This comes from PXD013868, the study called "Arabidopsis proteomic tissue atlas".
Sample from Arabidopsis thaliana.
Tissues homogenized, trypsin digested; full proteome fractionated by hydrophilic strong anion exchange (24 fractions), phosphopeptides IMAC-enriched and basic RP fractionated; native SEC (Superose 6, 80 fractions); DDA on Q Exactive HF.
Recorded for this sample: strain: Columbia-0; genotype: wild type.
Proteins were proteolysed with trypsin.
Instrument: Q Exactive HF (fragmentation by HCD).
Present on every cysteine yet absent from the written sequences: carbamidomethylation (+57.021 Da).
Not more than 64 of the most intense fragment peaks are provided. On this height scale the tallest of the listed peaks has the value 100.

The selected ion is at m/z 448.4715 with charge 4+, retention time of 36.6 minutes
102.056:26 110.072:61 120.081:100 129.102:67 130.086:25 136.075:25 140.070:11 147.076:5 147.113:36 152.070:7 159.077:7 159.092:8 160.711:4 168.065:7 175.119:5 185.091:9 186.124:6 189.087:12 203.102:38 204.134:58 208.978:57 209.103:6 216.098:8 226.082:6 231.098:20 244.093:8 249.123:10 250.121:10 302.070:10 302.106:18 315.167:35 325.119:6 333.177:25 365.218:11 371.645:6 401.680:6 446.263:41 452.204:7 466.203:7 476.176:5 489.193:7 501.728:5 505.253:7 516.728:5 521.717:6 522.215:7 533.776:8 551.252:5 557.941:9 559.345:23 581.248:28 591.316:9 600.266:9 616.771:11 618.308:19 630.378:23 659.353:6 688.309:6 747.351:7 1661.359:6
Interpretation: TENEAHVHNEALLEGK
Est. probability: 99%
Other candidates: none close
Modifications: none
Share of listed intensity explained: 55%
Bonds covered: 9 of 15
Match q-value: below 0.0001
Neutral mass: 1789.857 Da
Order not shown by the fragments: T1-E2, N3-E4, A5-N9
Ion assignments:
102.056 26 E immonium
110.072 61 H immonium
120.081 100 ?
129.102 67 y1-H2O
130.086 25 y1-NH3
136.075 25 ?
140.070 11 ?
147.076 5 ?
147.113 36 y1
152.070 7 ?
159.077 7 ?
159.092 8 ?
160.711 4 ?
168.065 7 ?
175.119 5 ?
185.091 9 ?
186.124 6 y2-H2O
189.087 12 ?
203.102 38 a2
204.134 58 y2
208.978 57 ?
209.103 6 internal-AH
216.098 8 internal-EN-CO
226.082 6 internal-EN-H2O
231.098 20 b2
244.093 8 internal-EN
249.123 10 ?
250.121 10 ?
302.070 10 ?
302.106 18 ?
315.167 35 y3-H2O
325.119 6 ?
333.177 25 y3
365.218 11 ?
371.645 6 ?
401.680 6 ?
446.263 41 y4
452.204 7 ?
466.203 7 ?
476.176 5 ?
489.193 7 ?
501.728 5 ?
505.253 7 ?
516.728 5 b9++
521.717 6 ?
522.215 7 ?
533.776 8 ?
551.252 5 ?
557.941 9 ?
559.345 23 y5
581.248 28 b10++
591.316 9 ?
600.266 9 ?
616.771 11 b11++
618.308 19 ?
630.378 23 y6
659.353 6 y12++
688.309 6 ?
747.351 7 ?
1661.359 6 ?